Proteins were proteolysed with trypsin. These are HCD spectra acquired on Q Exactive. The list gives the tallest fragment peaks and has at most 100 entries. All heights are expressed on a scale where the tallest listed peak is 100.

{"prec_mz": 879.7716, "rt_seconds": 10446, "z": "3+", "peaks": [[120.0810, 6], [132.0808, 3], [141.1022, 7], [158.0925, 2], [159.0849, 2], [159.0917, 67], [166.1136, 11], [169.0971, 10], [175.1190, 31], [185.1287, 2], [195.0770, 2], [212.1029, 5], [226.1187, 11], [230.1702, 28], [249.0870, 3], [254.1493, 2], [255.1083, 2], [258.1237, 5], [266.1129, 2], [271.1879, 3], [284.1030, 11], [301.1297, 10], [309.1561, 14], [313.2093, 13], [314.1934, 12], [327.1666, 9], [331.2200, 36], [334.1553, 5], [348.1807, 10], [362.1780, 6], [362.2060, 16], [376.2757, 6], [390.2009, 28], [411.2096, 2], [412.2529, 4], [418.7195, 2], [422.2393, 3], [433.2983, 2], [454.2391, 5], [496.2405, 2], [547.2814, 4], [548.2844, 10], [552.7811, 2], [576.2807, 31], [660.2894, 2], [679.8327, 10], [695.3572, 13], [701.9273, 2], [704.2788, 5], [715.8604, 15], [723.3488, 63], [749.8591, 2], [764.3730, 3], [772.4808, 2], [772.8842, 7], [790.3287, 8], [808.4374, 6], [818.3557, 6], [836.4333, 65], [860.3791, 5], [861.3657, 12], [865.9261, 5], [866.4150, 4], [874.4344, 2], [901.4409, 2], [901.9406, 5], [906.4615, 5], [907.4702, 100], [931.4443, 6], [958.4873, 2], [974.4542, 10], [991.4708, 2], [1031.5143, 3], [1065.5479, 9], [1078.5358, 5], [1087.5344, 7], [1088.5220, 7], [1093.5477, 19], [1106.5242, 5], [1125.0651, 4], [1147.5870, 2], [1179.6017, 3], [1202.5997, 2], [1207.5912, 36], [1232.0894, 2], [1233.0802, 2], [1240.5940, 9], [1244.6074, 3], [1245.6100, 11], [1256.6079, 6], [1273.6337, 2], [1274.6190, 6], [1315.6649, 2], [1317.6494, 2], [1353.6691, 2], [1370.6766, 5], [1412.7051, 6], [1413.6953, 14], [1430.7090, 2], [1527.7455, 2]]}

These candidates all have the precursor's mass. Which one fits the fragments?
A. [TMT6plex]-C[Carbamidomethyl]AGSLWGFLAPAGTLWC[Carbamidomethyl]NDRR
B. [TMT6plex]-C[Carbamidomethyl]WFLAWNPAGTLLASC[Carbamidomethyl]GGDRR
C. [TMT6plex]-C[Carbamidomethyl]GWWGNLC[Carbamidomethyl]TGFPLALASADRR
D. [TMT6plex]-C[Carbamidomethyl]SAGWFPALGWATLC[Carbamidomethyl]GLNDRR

B, i.e. [TMT6plex]-C[Carbamidomethyl]WFLAWNPAGTLLASC[Carbamidomethyl]GGDRR. b and y ions that find a matching peak: 5 for A, 20 for B, 5 for C and 7 for D.

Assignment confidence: 99%
Annotation: 175.12 y1, 331.22 y2, 166.11 y2²⁺, 991.47 y9, 496.24 y9²⁺, 552.78 y10²⁺, 1430.71 y14, 715.86 y14²⁺, 772.88 y15²⁺, 865.93 y16²⁺, 901.44 y17²⁺, 1031.51 y19²⁺, 390.20 b1, 576.28 b2, 723.35 b3, 836.43 b4, 907.47 b5, 1093.55 b6, 1207.59 b7, 1232.09 b20²⁺, 158.09 y1-NH3, 313.21 y2-H2O, 314.19 y2-NH3, 790.33 y7-NH3, 860.38 y8-H2O, 861.37 y8-NH3, 974.45 y9-NH3, 1087.53 y10-NH3, 1244.61 y12-H2O, 1245.61 y12-NH3, 1315.66 y13-H2O, 1412.71 y14-H2O, 1413.70 y14-NH3, 1527.75 y15-NH3, 764.37 y15-NH3²⁺, 362.21 a1, 548.28 a2, 695.36 a3, 808.44 a4, 1065.55 a6, 1179.60 a7, 141.10 int PA-CO, 169.10 int PA, 185.13 int LA, 212.10 int NP, 226.12 int PAG, 258.12 int AW, 301.13 int WN, 327.17 int PAGT, 334.16 int WF, 120.08 imm F, 159.09 imm W, 230.17 cleaved tag